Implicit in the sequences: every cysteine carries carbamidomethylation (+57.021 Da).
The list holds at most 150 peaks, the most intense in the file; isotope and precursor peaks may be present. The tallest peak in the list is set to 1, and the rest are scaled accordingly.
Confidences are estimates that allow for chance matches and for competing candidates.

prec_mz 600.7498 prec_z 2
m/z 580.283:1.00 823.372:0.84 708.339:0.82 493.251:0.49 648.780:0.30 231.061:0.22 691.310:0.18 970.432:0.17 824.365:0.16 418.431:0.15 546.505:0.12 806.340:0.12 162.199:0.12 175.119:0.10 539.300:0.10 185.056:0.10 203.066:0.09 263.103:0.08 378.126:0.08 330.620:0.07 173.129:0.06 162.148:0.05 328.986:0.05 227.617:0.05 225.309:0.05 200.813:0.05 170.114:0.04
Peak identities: 175.119 y(1) +R, 493.251 y(5), 580.283 y(6) +S, 708.339 y(7) +Q, 823.372 y(8) +D, 970.432 y(9) +F, 231.061 b(2) +DD, 378.126 b(3) +F, 691.310 y(7)-NH3, 806.340 y(8)-NH3, 203.066 a(2), 263.103 DF internal
What it could be: {"DDFDQSGGGFR": "near certain, 99%"}
Modifications: none
Chemical formula: C50H69N15O20
Monoisotopic mass: 1199.4843 Da
Precursor error: +0.6 ppm
Explained intensity: 74%
Backbone bonds with an ion: 6 of 10
Source protein: Eukaryotic translation initiation factor 4H (LOC113061403, A0A6P6LP25)
Measured neutral mass: 1199.485 Da

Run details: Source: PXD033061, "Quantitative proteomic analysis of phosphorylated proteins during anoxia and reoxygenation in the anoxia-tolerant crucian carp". Organism: Carassius carassius. The sample: material: brain; extract: phosphopeptides (TiO2 enrichment). Digestion: trypsin. These spectra were measured on Q Exactive.